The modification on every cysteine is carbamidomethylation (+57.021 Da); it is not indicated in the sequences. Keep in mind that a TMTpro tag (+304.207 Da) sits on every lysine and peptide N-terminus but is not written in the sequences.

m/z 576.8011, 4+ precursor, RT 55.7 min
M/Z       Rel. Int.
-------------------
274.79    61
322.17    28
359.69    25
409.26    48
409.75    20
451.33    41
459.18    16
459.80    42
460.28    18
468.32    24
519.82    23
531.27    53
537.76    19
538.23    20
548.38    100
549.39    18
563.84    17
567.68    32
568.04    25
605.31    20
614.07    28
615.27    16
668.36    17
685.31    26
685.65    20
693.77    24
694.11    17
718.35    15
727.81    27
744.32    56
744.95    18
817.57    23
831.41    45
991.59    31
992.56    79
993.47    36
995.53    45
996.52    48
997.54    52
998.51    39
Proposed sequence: GGSVLVTCSTSCDQPK
Assignment confidence: 0.99
Lower-ranked matches: -
Elemental formula: C83[13C]14H164N22[15N]4O33S2
Monoisotopic mass: 2303.1747 Da
Mass error: +0.3 ppm
Intensity explained: 32%
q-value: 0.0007
Protein: Intercellular adhesion molecule 1 (ICAM1, P05362)
Residues whose order the peaks leave open: G1-V4, S9-T10, S11-Q14
What each peak is: 274.79 y2++ | 451.33 y1 | 519.82 y6++ | 548.38 y2 | 549.39 y2 M+1 | 605.31 b4 | 614.07 y8++ | 668.36 b11-H2O++ | 693.77 y9++ | 718.35 b5 | 744.32 y10++ | 817.57 b6

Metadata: Organism(s): Homo sapiens. The sample: material: cultured cells; mixed conditions: mesothelioma patient-derived cell lines 7T, 8T, 13T and healthy primary control cells. The proteins were cleaved with trypsin. Data were collected with CID fragmentation on Orbitrap Fusion Lumos. Expect fragment mass errors of up to 0.5 m/z.